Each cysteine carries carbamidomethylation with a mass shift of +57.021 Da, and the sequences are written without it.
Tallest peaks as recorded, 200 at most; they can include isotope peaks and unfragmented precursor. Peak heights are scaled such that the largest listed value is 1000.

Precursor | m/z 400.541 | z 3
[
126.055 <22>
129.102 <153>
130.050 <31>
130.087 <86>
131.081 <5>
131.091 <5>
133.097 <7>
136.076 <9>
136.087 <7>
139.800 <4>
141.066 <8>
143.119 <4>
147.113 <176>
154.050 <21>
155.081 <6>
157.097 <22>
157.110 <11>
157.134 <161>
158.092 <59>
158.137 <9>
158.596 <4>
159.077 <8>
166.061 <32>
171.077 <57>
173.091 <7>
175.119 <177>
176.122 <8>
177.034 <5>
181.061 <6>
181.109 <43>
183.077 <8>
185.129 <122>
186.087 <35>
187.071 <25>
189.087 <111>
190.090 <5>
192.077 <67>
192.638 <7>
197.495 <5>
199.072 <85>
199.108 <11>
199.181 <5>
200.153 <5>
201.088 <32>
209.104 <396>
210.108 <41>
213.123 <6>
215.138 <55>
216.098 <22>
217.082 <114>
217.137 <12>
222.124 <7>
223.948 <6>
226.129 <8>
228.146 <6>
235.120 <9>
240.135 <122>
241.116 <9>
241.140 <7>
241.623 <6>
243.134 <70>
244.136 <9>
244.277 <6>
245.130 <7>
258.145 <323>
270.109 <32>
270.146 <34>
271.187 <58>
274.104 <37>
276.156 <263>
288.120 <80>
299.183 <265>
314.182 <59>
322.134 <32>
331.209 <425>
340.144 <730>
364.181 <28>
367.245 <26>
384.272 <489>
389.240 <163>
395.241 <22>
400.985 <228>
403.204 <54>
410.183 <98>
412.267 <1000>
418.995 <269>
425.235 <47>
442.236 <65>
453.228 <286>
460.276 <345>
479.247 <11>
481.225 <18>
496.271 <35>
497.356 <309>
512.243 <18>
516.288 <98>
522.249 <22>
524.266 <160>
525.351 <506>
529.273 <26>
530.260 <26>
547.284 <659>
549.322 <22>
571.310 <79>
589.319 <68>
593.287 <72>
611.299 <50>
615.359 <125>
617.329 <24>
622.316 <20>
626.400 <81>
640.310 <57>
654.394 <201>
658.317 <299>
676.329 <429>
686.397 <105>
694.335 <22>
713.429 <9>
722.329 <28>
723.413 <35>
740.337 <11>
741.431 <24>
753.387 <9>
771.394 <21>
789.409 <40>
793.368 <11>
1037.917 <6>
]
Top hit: AHMLASEAIEK (firm)
Chemical formula: C51H86N14O17S
Theoretical neutral mass: 1198.6016 Da
Intensity explained: 32%
Source protein: Protein PTCD3 homolog, mitochondrial-like (LOC113508484, A0A7E5X4M0)
Organism: Trichoplusia ni
What each peak is: 340.144 -> b3; 209.104 -> b2; 460.276 -> y4; 258.145 -> y2-18; 453.228 -> b4; 276.156 -> y2; 147.113 -> y1; 389.240 -> y3; 524.266 -> b5; 129.102 -> y1-18; 130.087 -> y1-17; 288.120 -> internal ASE; 571.310 -> y5-18; 593.287 -> b6-18; 589.319 -> y5; 403.204 -> internal MLAS; 611.299 -> b6; 425.235 -> a4; 181.109 -> a2; 210.108 -> b2+i; 496.271 -> a5; 322.134 -> b3-18; 270.109 -> internal ASE-18; 722.329 -> b7-18; 793.368 -> b8-18; 740.337 -> b7; 131.091 -> y1-17+i

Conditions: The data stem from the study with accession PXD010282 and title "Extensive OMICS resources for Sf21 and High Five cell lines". The study covers Spodoptera frugiperda and Trichoplusia ni. The sample: strain: High Five; material: cells; extract: tryptic peptides, high pH reversed-phase prefractionated; method: MaxQuant Andromeda peak list, HCD FTMS. Proteolytic enzyme: trypsin. These are deconvoluted peaks, so an ion of higher charge, the precursor included, can appear at its 1+ m/z.